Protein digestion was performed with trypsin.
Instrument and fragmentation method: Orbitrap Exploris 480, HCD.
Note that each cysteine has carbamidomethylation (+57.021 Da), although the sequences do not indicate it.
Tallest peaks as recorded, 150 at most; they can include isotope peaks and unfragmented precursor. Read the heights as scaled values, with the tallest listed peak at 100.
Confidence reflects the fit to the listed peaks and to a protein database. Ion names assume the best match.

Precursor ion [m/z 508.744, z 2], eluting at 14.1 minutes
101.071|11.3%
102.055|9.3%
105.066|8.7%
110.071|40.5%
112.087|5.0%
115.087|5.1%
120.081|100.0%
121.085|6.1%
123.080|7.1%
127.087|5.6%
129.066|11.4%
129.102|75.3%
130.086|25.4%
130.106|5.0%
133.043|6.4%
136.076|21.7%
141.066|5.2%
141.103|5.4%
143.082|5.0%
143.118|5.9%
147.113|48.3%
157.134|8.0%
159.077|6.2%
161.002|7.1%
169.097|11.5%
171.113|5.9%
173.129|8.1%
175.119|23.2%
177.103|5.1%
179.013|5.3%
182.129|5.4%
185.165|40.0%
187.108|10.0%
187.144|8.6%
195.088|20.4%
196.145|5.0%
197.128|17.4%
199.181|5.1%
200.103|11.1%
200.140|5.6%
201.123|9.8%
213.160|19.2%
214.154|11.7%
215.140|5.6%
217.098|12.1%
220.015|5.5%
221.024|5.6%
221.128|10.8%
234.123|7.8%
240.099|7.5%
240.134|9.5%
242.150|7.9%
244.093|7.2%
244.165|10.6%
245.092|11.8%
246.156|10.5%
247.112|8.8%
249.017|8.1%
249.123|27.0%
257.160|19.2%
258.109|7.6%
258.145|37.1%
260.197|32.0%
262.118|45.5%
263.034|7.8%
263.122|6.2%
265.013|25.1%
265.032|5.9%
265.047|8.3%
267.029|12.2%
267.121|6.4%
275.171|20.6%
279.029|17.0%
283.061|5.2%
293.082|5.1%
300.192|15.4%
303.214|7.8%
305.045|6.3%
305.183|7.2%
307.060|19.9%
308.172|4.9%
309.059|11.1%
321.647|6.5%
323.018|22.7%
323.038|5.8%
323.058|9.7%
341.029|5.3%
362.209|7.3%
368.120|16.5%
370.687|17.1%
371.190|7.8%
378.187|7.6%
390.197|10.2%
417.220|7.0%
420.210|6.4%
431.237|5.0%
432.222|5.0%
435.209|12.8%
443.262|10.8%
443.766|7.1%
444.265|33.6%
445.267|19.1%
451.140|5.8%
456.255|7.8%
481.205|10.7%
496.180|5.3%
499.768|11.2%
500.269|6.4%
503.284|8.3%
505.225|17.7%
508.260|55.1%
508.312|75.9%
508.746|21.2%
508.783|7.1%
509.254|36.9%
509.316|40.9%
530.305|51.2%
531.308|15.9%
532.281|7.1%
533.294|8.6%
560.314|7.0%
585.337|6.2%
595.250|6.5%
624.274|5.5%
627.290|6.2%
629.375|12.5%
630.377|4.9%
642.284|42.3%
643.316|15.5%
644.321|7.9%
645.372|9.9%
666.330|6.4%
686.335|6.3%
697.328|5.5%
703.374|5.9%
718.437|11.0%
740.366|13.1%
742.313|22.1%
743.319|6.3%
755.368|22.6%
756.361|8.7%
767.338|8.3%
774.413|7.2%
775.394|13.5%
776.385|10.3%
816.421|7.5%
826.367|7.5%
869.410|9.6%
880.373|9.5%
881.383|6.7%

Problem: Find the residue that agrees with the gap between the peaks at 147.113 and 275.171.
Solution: Gap 128.058: glutamine (Q), residue mass 128.059.

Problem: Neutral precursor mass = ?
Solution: Result 1015.473 Da; calc: (m/z − 1.00728) × 2.

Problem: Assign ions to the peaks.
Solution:
m/z 147.113: y1
m/z 275.171: y2
m/z 390.197: y3
m/z 505.225: y4
m/z 642.284: y5
m/z 321.647: y5++
m/z 755.368: y6
m/z 378.187: y6++
m/z 869.410: y7
m/z 435.209: y7++
m/z 262.118: b2
m/z 627.290: b5
m/z 742.313: b6
m/z 129.102: y1-H2O
m/z 130.086: y1-NH3
m/z 257.160: y2-H2O
m/z 258.145: y2-NH3
m/z 624.274: y5-H2O
m/z 245.092: b2-NH3
m/z 234.123: a2
m/z 508.746: precursor++
m/z 368.120: internal-HDD
m/z 481.205: internal-IHDD
m/z 496.180: internal-HDDQ
m/z 101.071: immonium Q
m/z 110.071: immonium H
m/z 120.081: immonium F
m/z 121.085: immonium F isotope
m/z 130.106: y1-H2O isotope
m/z 263.122: b2 isotope
m/z 743.319: b6 isotope

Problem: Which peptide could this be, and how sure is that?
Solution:
  FNIHDDQK (99%)